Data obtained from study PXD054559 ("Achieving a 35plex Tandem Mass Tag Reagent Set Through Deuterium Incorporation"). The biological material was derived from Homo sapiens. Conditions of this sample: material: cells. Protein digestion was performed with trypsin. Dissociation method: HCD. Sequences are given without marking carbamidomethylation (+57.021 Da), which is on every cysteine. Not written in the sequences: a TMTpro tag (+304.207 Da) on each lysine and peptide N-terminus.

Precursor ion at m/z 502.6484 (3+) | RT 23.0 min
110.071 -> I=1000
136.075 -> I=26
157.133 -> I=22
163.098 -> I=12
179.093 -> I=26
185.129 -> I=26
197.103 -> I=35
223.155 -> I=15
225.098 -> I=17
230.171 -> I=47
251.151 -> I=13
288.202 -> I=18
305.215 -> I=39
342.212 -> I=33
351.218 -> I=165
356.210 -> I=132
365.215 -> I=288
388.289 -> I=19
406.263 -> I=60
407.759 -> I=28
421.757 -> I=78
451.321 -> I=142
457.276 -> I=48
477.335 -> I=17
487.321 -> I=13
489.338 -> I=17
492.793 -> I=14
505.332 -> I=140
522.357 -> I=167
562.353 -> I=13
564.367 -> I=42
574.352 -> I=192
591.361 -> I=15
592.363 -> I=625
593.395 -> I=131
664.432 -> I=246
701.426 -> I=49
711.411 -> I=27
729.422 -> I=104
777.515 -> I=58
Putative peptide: TVSHLAAAK
Est. probability: 0.99
Modified residues: only the fixed ones
Formula: C55[13C]14H118N14[15N]4O18
Theoretical neutral mass: 1504.9223 Da
Precursor mass error: +0.7 ppm
Share of listed intensity explained: 90%
Bond coverage: 8 of 8
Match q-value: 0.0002
Order taken from the database: none
Assignments: 110.071 = imm. H, 157.133 = internal-LA-CO, 185.129 = internal-LA, 197.103 = internal-SH-CO, 223.155 = internal-HL-CO, 225.098 = internal-SH, 251.151 = internal-HL, 305.215 = tag ion, 356.210 = b4-H2O++, 365.215 = b4++, 406.263 = b1+, 421.757 = b5++, 451.321 = y1+, 457.276 = b6++, 477.335 = a2+, 487.321 = b2-H2O+, 492.793 = b7++, 505.332 = b2+, 522.357 = y2+, 564.367 = a3+, 574.352 = b3-H2O+, 592.363 = b3+, 593.395 = y3+, 664.432 = y4+, 701.426 = a4+, 711.411 = b4-H2O+, 729.422 = b4+, 777.515 = y5+